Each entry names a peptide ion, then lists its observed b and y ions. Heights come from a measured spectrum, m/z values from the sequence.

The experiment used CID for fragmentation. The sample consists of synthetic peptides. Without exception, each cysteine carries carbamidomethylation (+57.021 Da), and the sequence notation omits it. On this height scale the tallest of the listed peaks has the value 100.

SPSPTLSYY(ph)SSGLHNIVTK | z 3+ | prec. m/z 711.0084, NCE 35
{248.160, 3} [y2] {272.124, 4} [b3]
{347.229, 4} [y3] {356.211, 3} [y6(2+)]
{369.177, 2} [b4] {412.753, 1} [y7(2+)]
{441.264, 2} [y8(2+)] {460.313, 2} [y4]
{470.225, 2} [b5] {484.780, 4} [y9(2+)]
{528.296, 4} [y10(2+)] {574.356, 7} [y5]
{583.309, 8} [b6] {649.811, 61} [y11(2+)]
{670.341, 8} [b7] {731.342, 8} [y12(2+)]
{774.858, 47} [y13(2+)] {779.335, 6} [b14(2+)]
{824.499, 2} [y7] {831.400, 19} [y14(2+)]
{833.404, 2} [b8] {836.356, 5} [b15(2+)]
{881.520, 19} [y8] {892.898, 7} [b16(2+)]
{930.451, 100} [y16(2+)] {942.432, 24} [b17(2+)]
{968.552, 3} [y9] {973.967, 36} [y17(2+)]
{992.956, 4} [b18(2+)] {1022.493, 3} [y18(2+)]
{1055.584, 4} [y10] {1076.434, 2} [b9]
{1298.614, 1} [y11]

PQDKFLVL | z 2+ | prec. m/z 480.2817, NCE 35
{226.119, 10} [b2] {231.170, 12} [y2]
{341.146, 6} [b3] {344.254, 3} [y3]
{365.200, 4} [b6(2+)] {414.734, 100} [b7(2+)]
{469.241, 7} [b4] {616.309, 3} [b5]
{619.418, 3} [y5] {729.393, 22} [b6]
{734.445, 19} [y6] {828.461, 16} [b7]
{862.503, 6} [y7]

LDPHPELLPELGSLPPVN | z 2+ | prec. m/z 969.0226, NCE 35
{329.182, 3} [y3] {426.235, 95} [y4]
{463.230, 1} [b4] {539.319, 3} [y5]
{626.351, 1} [y6] {683.372, 3} [y7]
{689.325, 1} [b6] {699.867, 2} [b13(2+)]
{756.409, 2} [b14(2+)] {796.456, 3} [y8]
{802.409, 5} [b7] {804.935, 3} [b15(2+)]
{806.441, 1} [y15(2+)] {853.462, 3} [b16(2+)]
{854.967, 37} [y16(2+)] {902.996, 12} [b17(2+)]
{915.493, 30} [b8] {925.499, 3} [y9]
{1012.546, 1} [b9] {1022.552, 21} [y10]
{1135.636, 3} [y11] {1141.589, 4} [b10]
{1254.673, 7} [b11] {1311.694, 2} [b12]
{1398.726, 5} [b13] {1474.815, 2} [y14]
{1511.810, 100} [b14] {1608.863, 1} [b15]

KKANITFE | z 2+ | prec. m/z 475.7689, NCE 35
{148.060, 23} [y1] {221.642, 5} [b4(2+)]
{257.197, 5} [b2] {295.129, 100} [y2]
{328.234, 10} [b3] {396.177, 21} [y3]
{402.242, 52} [b7(2+)] {411.721, 10} [y7(2+)]
{442.277, 8} [b4] {509.261, 7} [y4]
{555.361, 51} [b5] {623.304, 5} [y5]
{656.409, 90} [b6] {694.341, 21} [y6]
{803.477, 57} [b7] {822.436, 15} [y7]

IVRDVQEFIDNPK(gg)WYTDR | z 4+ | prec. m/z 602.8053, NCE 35
{175.119, 1} [y1] {185.134, 2} [b3(2+)]
{213.160, 4} [b2] {242.648, 2} [b4(2+)]
{277.632, 4} [y4(2+)] {290.146, 3} [y2]
{292.182, 1} [b5(2+)] {356.211, 25} [b6(2+)]
{369.261, 3} [b3] {370.672, 14} [y5(2+)]
{391.194, 17} [y3] {398.528, 4} [y8(3+)]
{420.732, 26} [b7(2+)] {436.870, 3} [y9(3+)]
{474.565, 3} [y10(3+)] {484.288, 6} [b4]
{491.741, 5} [y6(2+)] {494.267, 36} [b8(2+)]
{523.588, 16} [y11(3+)] {540.267, 28} [y7(2+)]
{550.809, 36} [b9(2+)] {554.257, 41} [y4]
{556.962, 47} [b13(3+)] {566.602, 6} [y12(3+)]
{583.356, 28} [b5] {608.322, 5} [b10(2+)]
{609.288, 1} [y13(3+)] {618.988, 7} [b14(3+)]
{642.311, 5} [y14(3+)] {654.802, 53} [y9(2+)]
{665.344, 14} [b11(2+)] {673.343, 2} [b15(3+)]
{680.653, 1} [y15(3+)] {707.025, 2} [b16(3+)]
{711.415, 100} [b6] {713.870, 11} [b12(2+)]
{732.687, 34} [y16(3+)] {740.336, 78} [y5]
{745.367, 1} [b17(3+)] {765.710, 9} [y17(3+)]
{784.878, 69} [y11(2+)] {834.939, 51} [b13(2+)]
{840.457, 32} [b7] {849.400, 63} [y12(2+)]
{913.429, 2} [y13(2+)] {927.979, 12} [b14(2+)]
{987.526, 7} [b8] {1079.527, 2} [y7]
{1100.610, 3} [b9] {1215.637, 2} [b10]
{1329.680, 4} [b11]

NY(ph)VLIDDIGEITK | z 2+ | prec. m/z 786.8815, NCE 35
{248.160, 3} [y2] {330.700, 6} [y6(2+)]
{358.080, 29} [b2] {361.245, 7} [y3]
{388.213, 3} [y7(2+)] {457.148, 38} [b3]
{490.287, 9} [y4] {502.269, 2} [y9(2+)]
{547.309, 27} [y5] {558.811, 3} [y10(2+)]
{570.232, 46} [b4] {608.345, 3} [y11(2+)]
{660.393, 15} [y6] {683.316, 52} [b5]
{729.860, 13} [y12(2+)] {775.420, 21} [y7]
{798.343, 6} [b6] {890.447, 100} [y8]
{913.370, 13} [b7] {1003.531, 72} [y9]
{1026.454, 19} [b8] {1083.476, 8} [b9]
{1116.615, 58} [y10] {1212.518, 13} [b10]
{1215.683, 43} [y11] {1325.602, 12} [b11]
{1426.650, 5} [b12]